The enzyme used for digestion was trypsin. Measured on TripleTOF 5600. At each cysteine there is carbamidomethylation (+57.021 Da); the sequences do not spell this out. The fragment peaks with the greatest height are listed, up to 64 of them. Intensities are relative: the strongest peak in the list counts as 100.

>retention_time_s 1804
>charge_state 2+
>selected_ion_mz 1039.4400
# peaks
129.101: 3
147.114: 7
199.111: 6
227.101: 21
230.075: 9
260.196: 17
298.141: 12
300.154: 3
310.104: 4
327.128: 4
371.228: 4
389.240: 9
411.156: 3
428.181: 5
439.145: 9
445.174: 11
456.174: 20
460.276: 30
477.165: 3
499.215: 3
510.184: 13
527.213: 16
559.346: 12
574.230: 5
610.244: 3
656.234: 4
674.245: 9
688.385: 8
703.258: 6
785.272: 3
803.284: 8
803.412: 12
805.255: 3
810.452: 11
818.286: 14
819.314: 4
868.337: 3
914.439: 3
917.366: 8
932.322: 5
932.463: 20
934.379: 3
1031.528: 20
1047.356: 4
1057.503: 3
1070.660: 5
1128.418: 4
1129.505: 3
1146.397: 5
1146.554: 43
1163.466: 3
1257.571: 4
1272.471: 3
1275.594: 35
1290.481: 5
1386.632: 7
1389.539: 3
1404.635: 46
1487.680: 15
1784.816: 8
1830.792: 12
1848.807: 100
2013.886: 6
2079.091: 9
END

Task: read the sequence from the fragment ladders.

At charge 2+, a precursor m/z of 1039.4400 gives a neutral mass of 2076.865 Da.

y series, reading in from the C-terminus, initial value water plus a proton (19.018):
y1 147.114: +128.096 = K
y2 260.196: +113.082 = L/I
y3 389.240: +129.044 = E
y4 460.276: +71.036 = A
y5 559.346: +99.070 = V
y6 688.385: +129.039 = E
y7 803.412: +115.027 = D
y8 932.463: +129.051 = E
y9 1031.528: +99.065 = V
y10 1146.554: +115.026 = D
y11 1275.594: +129.040 = E
y12 1404.635: +129.041 = E
y ion 1848.807: +444.172 = a gap (residues unknown)
End of the y ladder to MH+: 229.07 = a gap that may be D + N (this step gives no order)

b series, reading in from the N-terminus, initial value a proton (1.007):
b2 230.075: +229.068 = a gap that may be D + N (this step gives no order)
b3 327.128: +97.053 = P
b4 456.174: +129.046 = E
b5 527.213: +71.039 = A
b6 674.245: +147.032 = M(+15.99)
b7 803.284: +129.039 = E
b8 932.322: +129.038 = E
b9 1047.356: +115.034 = D

Reading, N- to C-terminus: <gap 229.068>PEAM(+15.99)EEDVEDEVAELK (unresolved stretches are given as masses). L is written for L/I.

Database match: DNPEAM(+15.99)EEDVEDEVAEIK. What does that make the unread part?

229.068 Da is DN, whose residues add up to 229.070.
Whole peptide: calculated 2076.868 Da, measured 2076.865.

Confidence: 99%
Matched peaks:
147.114	y(1)
260.196	y(2)
389.240	y(3)
460.276	y(4)
559.346	y(5)
688.385	y(6)
803.412	y(7)
932.463	y(8)
1031.528	y(9)
1146.554	y(10)
1275.594	y(11)
1404.635	y(12)
1848.807	y(16)
230.075	b(2)
327.128	b(3)
456.174	b(4)
527.213	b(5)
674.245	b(6)
803.284	b(7)
932.322	b(8)
1047.356	b(9)
129.101	y(1)-H2O
371.228	y(3)-H2O
914.439	y(8)-H2O
1257.571	y(11)-H2O
1386.632	y(12)-H2O
1487.680	y(13)-CH4SO
1784.816	y(16)-CH4SO
1830.792	y(16)-H2O
310.104	b(3)-NH3
439.145	b(4)-NH3
510.184	b(5)-NH3
610.244	b(6)-CH4SO
656.234	b(6)-H2O
785.272	b(7)-H2O
868.337	b(8)-CH4SO
1128.418	b(10)-H2O
428.181	a(4)
499.215	a(5)
227.101	int. PE
298.141	int. PEA
300.154	int. EVA
445.174	int. PEAM(+15.99)
477.165	int. EAM(+15.99)E
703.258	int. PEAM(+15.99)EE